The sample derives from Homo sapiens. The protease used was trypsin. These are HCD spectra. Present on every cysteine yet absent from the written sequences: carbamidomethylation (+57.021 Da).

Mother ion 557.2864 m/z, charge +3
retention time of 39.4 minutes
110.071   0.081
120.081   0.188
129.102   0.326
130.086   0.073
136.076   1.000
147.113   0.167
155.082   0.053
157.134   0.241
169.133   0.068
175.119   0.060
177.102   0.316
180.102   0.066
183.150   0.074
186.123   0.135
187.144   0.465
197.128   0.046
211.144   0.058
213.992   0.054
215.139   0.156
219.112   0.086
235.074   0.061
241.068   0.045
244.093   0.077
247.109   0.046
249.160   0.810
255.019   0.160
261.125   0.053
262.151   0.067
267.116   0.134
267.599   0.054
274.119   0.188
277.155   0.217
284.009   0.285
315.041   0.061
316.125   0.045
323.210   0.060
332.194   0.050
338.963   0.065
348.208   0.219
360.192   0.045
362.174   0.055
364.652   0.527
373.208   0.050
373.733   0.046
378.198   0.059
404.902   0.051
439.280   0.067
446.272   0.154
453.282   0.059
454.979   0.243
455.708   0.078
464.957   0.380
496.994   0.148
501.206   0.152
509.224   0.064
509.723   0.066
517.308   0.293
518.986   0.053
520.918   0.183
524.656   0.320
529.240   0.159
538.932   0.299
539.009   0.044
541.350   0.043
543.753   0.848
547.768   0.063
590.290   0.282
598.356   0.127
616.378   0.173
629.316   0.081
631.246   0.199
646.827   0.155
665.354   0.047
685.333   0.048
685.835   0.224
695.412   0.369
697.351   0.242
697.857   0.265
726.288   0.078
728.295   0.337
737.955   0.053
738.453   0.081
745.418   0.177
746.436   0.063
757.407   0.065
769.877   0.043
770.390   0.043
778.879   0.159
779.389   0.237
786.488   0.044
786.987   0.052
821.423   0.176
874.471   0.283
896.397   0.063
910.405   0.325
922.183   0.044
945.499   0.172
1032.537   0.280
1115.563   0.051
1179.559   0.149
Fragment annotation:
136.076,immonium Y
249.160,a2+
129.102,y1-H2O+
517.308,y5+
874.471,y8+
590.290,y11++
1032.537,y10+
697.857,y13++ M+1
697.351,y13++
277.155,b2+
745.418,y7+
616.378,y6+
945.499,y9+
147.113,y1+
778.879,y14++
646.827,y12++
446.272,y4+
1179.559,y11+
130.086,y1-NH3+
378.198,b3+
362.174,internal TIM[Oxidation]
1115.563,y11-CH4SO+
373.208,y7++
665.354,y13-CH4SO++
360.192,b3-H2O+
769.877,y14-H2O++
Likeliest peptide: IYTIM[Oxidation]SAEEVANGKK
Match confidence: 0.99
Elemental formula: C72H120N18O25S
Monoisotopic mass: 1668.8393 Da
Precursor error: -1.1 ppm
Cleavages seen: 12 of 14
Organism: Homo sapiens
Residues the ladder does not order: N12-K14